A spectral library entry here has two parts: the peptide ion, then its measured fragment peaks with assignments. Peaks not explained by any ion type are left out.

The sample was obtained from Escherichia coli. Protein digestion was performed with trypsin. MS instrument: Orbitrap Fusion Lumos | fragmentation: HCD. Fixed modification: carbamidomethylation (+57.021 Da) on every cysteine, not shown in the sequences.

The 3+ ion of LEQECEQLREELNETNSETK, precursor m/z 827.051
215.139 39 = a(2); 243.134 42 = b(2); 248.161 11 = y(2); 258.109 12 = int EQ; 371.192 10 = b(3); 722.825 20 = b(11)++
725.345 13 = y(12)++; 746.339 41 = y(18)+++; 779.366 23 = b(12)++; 821.049 30 = p-H2O+++; 845.918 23 = y(14)++; 910.439 18 = y(15)++
922.412 44 = y(8); 981.451 14 = y(16)-H2O++; 990.453 51 = y(16)++; 1045.974 17 = y(17)-H2O++; 1054.975 82 = y(17)++; 1110.492 48 = y(18)-NH3++
1119.004 100 = y(18)++; 1174.521 13 = y(19)-H2O++; 1183.527 20 = y(19)++
Estimated confidence: high

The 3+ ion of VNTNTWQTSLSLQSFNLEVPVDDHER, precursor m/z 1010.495
175.120 15 = y(1); 201.124 10 = int SL; 214.119 16 = b(2); 216.099 9 = int NT; 315.167 9 = b(3); 434.203 15 = y(7)++
441.223 8 = y(3); 483.738 9 = y(8)++; 530.259 8 = b(5); 867.399 100 = y(7); 939.459 9 = y(24)+++; 942.964 11 = y(16)++
966.468 27 = y(8); 1004.494 38 = p-H2O+++; 1004.825 86 = p-NH3+++; 1043.022 8 = y(18)++; 1093.545 18 = y(19)++; 1095.511 27 = y(9)
1149.060 10 = y(20)-NH3++; 1157.573 18 = y(20)++; 1208.595 11 = y(10); 1250.614 31 = y(21)++; 1301.139 8 = y(22)++; 1301.642 16 = y(22)++ M+1
1322.640 14 = y(11); 1408.682 17 = y(24)++
Estimated confidence: high